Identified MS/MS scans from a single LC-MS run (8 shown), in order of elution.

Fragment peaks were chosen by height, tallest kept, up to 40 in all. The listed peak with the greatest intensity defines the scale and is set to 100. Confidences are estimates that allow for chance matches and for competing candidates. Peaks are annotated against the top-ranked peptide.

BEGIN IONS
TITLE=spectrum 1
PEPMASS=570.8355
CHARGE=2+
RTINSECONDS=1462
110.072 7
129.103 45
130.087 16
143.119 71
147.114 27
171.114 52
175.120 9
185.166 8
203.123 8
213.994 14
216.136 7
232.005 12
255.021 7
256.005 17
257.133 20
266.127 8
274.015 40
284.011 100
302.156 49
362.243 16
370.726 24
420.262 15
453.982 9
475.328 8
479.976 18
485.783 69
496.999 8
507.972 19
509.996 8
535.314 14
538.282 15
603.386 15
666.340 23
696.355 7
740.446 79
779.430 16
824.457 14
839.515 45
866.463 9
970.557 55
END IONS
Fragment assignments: 147.114 is y1, 362.243 is y3, 475.328 is y4, 603.386 is y5, 740.446 is y6, 370.726 is y6 2+, 839.515 is y7, 420.262 is y7 2+, 970.557 is y8, 485.783 is y8 2+, 535.314 is y9 2+, 171.114 is b2, 302.156 is b3, 538.282 is b5, 666.340 is b6, 779.430 is b7, 866.463 is b8, 129.103 is y1-H2O, 130.087 is y1-NH3, 143.119 is a2, 216.136 is int SK, 266.127 is int HQ, 110.072 is H immonium
Assignment: AVMVHQLSKK - high, 99%
Chemical formula: C50H89N15O13S
Monoisotopic mass: 1139.6485 Da

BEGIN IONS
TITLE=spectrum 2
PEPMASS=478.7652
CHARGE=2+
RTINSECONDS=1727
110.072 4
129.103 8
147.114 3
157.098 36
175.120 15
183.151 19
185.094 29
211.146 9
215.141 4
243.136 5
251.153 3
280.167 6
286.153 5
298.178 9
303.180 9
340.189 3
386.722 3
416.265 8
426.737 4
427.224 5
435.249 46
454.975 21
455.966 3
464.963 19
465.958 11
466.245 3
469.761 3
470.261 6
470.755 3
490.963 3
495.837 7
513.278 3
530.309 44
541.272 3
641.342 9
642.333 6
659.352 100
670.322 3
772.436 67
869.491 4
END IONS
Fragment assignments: 175.120 is y1, 303.180 is y2, 416.265 is y3, 530.309 is y4, 659.352 is y5, 772.436 is y6, 386.722 is y6 2+, 869.491 is y7, 435.249 is y7 2+, 185.094 is b2, 298.178 is b3, 427.224 is b4, 286.153 is y2-NH3, 513.278 is y4-NH3, 641.342 is y5-H2O, 426.737 is y7-NH3 2+, 280.167 is b3-H2O, 157.098 is a2, 469.761 is parent-H2O 2+, 183.151 is int PI-CO, 211.146 is int PI, 215.141 is int IE-CO, 243.136 is int IE, 340.189 is int PIE, 470.261 is int IENI
Assignment: SPIENIQR - high, 99%
Chemical formula: C40H69N13O14
Monoisotopic mass: 955.5087 Da

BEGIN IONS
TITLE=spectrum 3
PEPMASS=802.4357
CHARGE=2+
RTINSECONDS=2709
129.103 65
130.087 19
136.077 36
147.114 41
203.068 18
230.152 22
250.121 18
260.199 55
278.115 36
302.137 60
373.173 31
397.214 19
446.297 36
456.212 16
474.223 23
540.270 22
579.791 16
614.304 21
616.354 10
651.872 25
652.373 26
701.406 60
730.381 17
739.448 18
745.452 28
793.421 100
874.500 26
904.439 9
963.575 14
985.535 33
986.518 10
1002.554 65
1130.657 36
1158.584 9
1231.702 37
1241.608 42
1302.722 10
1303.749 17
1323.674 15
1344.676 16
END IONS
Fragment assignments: 147.114 is y1, 260.199 is y2, 446.297 is y4, 745.452 is y7, 874.500 is y8, 1002.554 is y9, 1130.657 is y10, 1231.702 is y11, 616.354 is y11 2+, 651.872 is y12 2+, 701.406 is y13 2+, 203.068 is b2, 302.137 is b3, 373.173 is b4, 474.223 is b5, 730.381 is b7, 1158.584 is b11, 579.791 is b11 2+, 1344.676 is b13, 129.103 is y1-H2O, 130.087 is y1-NH3, 985.535 is y9-NH3, 456.212 is b5-H2O, 614.304 is b12-H2O 2+, 230.152 is int TK, 652.373 is y12 2+ iso1
Assignment: SDVATKQEGLESVLK - high, 99%
Chemical formula: C68H118N18O26
Monoisotopic mass: 1602.8465 Da

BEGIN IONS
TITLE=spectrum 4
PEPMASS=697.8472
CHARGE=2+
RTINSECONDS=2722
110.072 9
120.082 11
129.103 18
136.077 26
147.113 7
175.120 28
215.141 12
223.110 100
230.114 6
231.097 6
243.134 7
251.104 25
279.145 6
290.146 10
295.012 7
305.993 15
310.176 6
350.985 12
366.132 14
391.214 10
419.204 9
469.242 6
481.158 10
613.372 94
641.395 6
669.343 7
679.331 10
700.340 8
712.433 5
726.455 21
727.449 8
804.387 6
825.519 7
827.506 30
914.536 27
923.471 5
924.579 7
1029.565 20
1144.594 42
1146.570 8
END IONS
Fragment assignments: 175.120 is y1, 290.146 is y2, 613.372 is y5, 726.455 is y6, 827.506 is y7, 914.536 is y8, 1029.565 is y9, 1144.594 is y10, 251.104 is b2, 366.132 is b3, 481.158 is b4, 223.110 is a2, 215.141 is int TL, 136.077 is Y immonium
Assignment: SYDDSTLPLIDR - high, 99%
Chemical formula: C60H95N15O23
Monoisotopic mass: 1393.6725 Da

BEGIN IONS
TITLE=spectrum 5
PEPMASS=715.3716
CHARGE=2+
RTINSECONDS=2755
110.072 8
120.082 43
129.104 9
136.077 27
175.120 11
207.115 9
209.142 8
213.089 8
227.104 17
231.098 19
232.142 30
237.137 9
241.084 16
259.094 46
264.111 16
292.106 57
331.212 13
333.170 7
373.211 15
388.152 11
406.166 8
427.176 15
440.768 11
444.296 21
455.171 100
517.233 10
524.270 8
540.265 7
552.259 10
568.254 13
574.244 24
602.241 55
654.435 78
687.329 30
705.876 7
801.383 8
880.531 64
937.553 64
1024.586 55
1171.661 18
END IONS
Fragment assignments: 175.120 is y1, 232.142 is y2, 331.212 is y3, 444.296 is y4, 654.435 is y6, 880.531 is y8, 440.768 is y8 2+, 937.553 is y9, 1024.586 is y10, 1171.661 is y11, 259.094 is b2, 406.166 is b3, 241.084 is b2-H2O, 388.152 is b3-H2O, 231.098 is a2, 227.104 is int PE, 120.082 is F immonium
Assignment: EEFSGPEPILVGR - high, 99%
Chemical formula: C64H100N16O21
Monoisotopic mass: 1428.7249 Da

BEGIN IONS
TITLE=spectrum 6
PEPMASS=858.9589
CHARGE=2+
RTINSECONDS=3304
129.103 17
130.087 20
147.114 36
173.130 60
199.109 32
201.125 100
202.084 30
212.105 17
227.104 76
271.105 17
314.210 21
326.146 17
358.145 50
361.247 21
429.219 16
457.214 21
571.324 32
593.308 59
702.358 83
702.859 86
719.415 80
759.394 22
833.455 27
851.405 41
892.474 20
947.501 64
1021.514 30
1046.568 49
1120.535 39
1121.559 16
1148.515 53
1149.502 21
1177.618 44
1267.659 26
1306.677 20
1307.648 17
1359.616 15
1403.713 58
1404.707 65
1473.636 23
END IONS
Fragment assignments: 147.114 is y1, 361.247 is y3, 719.415 is y6, 833.455 is y7, 947.501 is y8, 1046.568 is y9, 1177.618 is y10, 1403.713 is y12, 702.358 is y12 2+, 201.125 is b2, 314.210 is b3, 129.103 is y1-H2O, 130.087 is y1-NH3, 173.130 is a2, 199.109 is int PE-CO, 212.105 is int NP, 227.104 is int PE, 326.146 is int NNP, 358.145 is int PEM, 457.214 is int PEMV, 702.859 is y12 2+ iso1, 1404.707 is y12 iso1
Assignment: SLLPEMVNNPNFTIK - high, 99%
Chemical formula: C77H125N19O23S
Monoisotopic mass: 1715.8916 Da

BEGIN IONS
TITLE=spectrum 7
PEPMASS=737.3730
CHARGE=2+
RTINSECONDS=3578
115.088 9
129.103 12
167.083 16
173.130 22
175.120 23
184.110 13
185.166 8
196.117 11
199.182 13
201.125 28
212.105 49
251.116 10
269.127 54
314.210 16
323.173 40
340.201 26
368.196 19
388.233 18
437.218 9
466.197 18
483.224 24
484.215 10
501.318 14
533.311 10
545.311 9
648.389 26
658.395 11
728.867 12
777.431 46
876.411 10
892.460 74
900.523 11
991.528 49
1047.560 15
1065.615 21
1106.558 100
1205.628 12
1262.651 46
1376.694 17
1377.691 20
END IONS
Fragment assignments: 175.120 is y1, 388.233 is y3, 501.318 is y4, 648.389 is y5, 777.431 is y6, 892.460 is y7, 991.528 is y8, 1106.558 is y9, 1205.628 is y10, 1262.651 is y11, 1376.694 is y12, 212.105 is b2, 269.127 is b3, 368.196 is b4, 483.224 is b5, 251.116 is b3-H2O, 466.197 is b5-NH3, 184.110 is a2, 340.201 is a4, 728.867 is parent-NH3 2+, 1377.691 is y12 iso1
Assignment: PNGVDVDEFINVR - high, 99%
Chemical formula: C64H100N18O22
Monoisotopic mass: 1472.7260 Da

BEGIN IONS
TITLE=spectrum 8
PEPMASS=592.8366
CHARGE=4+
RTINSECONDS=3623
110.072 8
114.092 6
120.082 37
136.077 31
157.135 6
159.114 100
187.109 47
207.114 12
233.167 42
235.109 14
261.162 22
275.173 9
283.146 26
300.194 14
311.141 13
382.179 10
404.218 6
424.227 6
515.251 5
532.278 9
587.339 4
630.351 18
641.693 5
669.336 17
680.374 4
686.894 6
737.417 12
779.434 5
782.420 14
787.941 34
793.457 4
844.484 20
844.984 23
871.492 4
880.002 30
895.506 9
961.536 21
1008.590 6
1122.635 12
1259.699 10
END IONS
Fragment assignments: 275.173 is y3, 404.218 is y4, 532.278 is y5, 669.336 is y6, 782.420 is y7, 1008.590 is y9, 1122.635 is y10, 1259.699 is y11, 630.351 is y11 2+, 686.894 is y12 2+, 787.941 is y14 2+, 844.484 is y15 2+, 880.002 is y16 2+, 961.536 is y17 2+, 187.109 is b2, 300.194 is b3, 895.506 is b8, 737.417 is b13 2+, 515.251 is y5-NH3, 779.434 is y14-NH3 2+, 871.492 is y16-NH3 2+, 159.114 is a2, 207.114 is int YA-CO, 233.167 is int LF-CO, 235.109 is int YA, 261.162 is int LF, 283.146 is int FY-CO, 311.141 is int FY, 382.179 is int FYA, 424.227 is int LFY, 110.072 is H immonium, 120.082 is F immonium, 136.077 is Y immonium, 844.984 is y15 2+ iso1
Assignment: SVLFYAITTLHNLLLHQEGAK - high, 99%
Chemical formula: C110H174N28O30
Monoisotopic mass: 2367.2951 Da

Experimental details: The origin of the sample is Homo sapiens. Acquired with HCD fragmentation.